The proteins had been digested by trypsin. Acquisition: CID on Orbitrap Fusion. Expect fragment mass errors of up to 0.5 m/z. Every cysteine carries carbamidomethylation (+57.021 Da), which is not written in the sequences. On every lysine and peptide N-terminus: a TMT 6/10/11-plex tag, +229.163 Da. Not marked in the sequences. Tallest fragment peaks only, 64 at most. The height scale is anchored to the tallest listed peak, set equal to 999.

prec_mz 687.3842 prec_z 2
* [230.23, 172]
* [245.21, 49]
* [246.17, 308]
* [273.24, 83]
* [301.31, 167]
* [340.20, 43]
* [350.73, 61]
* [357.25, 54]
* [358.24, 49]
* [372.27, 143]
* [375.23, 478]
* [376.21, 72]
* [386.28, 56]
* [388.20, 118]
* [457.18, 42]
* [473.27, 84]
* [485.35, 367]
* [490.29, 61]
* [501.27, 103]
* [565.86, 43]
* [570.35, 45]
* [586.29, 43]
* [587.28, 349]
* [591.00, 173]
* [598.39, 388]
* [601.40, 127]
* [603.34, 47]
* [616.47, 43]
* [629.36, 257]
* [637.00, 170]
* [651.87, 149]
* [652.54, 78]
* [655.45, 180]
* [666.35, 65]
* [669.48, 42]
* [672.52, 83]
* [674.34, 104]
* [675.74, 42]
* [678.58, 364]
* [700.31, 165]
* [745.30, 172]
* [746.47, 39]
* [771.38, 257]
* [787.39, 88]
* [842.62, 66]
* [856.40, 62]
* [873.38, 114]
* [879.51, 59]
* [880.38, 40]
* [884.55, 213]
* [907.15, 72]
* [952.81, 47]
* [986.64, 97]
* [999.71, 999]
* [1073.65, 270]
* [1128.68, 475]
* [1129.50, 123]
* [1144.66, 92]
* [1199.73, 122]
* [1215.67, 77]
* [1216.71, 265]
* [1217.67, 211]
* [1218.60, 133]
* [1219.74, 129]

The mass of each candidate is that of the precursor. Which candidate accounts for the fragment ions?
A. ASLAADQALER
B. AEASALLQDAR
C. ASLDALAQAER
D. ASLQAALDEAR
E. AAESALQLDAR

Answer: D
Count the b and y ions that match: 8 for A, 8 for B, 10 for C, 19 for D and 9 for E.

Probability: 99%
Assigned peaks: b8 = 999.71 | y3 = 375.23 | b9 = 1128.68 | parent-H2O++ = 678.58 | y2 = 246.17 | y10 = 1073.65 | b4 = 629.36 | b6 = 771.38 | b7 = 884.55 | y7 = 745.30 | b1 = 301.31 | b5 = 700.31 | a4 = 601.40 | b9 13C = 1129.50 | b10 = 1199.73 | b2 = 388.20 | y8 = 873.38 | y6 = 674.34 | b3 = 501.27 | y9 = 986.64 | a3 or y4-NH3 = 473.27 | a1 = 273.24 | y3 13C = 376.21 | y8-NH3 = 856.40 | y4 = 490.29 | y3-H2O = 357.25 | y5 = 603.34 | y5-NH3 = 586.29 | y7 13C = 746.47